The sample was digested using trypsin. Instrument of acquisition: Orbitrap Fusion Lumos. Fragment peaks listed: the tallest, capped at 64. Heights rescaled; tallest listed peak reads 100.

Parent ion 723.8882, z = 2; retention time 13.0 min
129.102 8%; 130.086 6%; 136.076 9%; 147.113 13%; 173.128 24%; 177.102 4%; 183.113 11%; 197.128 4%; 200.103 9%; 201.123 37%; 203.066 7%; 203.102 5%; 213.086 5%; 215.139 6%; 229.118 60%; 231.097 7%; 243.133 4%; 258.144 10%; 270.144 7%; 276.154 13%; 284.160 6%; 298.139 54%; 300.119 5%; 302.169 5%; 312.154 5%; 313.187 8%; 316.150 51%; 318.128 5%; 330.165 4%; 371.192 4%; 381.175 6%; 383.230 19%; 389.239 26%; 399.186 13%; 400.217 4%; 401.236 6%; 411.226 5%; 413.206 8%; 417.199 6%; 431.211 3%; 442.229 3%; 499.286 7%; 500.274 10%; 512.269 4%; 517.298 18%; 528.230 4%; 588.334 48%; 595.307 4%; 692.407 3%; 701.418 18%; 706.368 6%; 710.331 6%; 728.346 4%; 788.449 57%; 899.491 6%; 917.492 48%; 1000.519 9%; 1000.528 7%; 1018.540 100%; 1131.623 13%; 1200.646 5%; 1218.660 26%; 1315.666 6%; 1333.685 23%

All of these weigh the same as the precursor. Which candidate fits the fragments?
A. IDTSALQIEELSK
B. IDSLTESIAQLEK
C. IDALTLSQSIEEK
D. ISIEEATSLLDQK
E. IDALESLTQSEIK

Choose B, IDSLTESIAQLEK.

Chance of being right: 0.99
Peak labels: 147.11 = y1, 276.15 = y2, 389.24 = y3, 517.30 = y4, 588.33 = y5, 701.42 = y6, 788.45 = y7, 917.49 = y8, 1018.54 = y9, 1131.62 = y10, 1218.66 = y11, 1333.69 = y12, 229.12 = b2, 316.15 = b3, 129.10 = y1-H2O, 130.09 = y1-NH3, 258.14 = y2-H2O, 499.29 = y4-H2O, 500.27 = y4-NH3, 1000.53 = y9-H2O, 1200.65 = y11-H2O, 1315.67 = y12-H2O, 298.14 = b3-H2O, 411.23 = b4-H2O, 512.27 = b5-H2O, 728.35 = b7-H2O, 201.12 = a2, 197.13 = internal LT-H2O, 200.10 = internal AQ, 203.07 = internal DS, 203.10 = internal TE-CO, 213.09 = internal TE-H2O, 215.14 = internal LT, 231.10 = internal TE, 243.13 = internal LE, 284.16 = internal SLT-H2O, 300.12 = internal TES-H2O, 302.17 = internal SLT, 312.15 = internal ESI-H2O, 313.19 = internal IAQ, 318.13 = internal TES, 330.17 = internal ESI, 371.19 = internal QLE, 400.22 = internal SIAQ, 417.20 = internal DSLT, 431.21 = internal SLTE, 442.23 = internal AQLE